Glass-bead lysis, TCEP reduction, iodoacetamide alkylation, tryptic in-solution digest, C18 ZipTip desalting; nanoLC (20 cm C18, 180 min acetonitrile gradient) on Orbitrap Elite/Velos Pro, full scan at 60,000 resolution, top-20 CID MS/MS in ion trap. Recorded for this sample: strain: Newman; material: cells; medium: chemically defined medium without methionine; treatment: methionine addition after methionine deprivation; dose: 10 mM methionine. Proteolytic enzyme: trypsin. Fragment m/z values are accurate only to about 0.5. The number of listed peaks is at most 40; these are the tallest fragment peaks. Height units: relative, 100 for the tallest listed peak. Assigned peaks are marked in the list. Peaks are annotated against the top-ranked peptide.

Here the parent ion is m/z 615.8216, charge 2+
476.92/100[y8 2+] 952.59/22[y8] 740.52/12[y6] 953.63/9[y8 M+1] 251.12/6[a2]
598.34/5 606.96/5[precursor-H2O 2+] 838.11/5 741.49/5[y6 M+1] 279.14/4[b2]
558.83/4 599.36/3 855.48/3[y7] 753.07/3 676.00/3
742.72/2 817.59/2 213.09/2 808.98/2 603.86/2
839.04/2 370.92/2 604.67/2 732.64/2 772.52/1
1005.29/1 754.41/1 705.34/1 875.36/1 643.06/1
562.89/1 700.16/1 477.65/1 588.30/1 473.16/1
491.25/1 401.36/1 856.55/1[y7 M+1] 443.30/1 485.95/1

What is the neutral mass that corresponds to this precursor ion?
A neutral mass of 1229.629 Da follows from (m/z − 1.00728) × 2.

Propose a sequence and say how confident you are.
DYPDPELLIR
ID confidence: confident

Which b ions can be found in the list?
b2.

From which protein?
Isoprenyl transferase (uppS, P60476), residues 192 to 201.

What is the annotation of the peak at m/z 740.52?
The annotation at m/z 740.52 is y6, which stands for the last 6 residues (PELLIR), charge 1+.

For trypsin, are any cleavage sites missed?
Count: 0.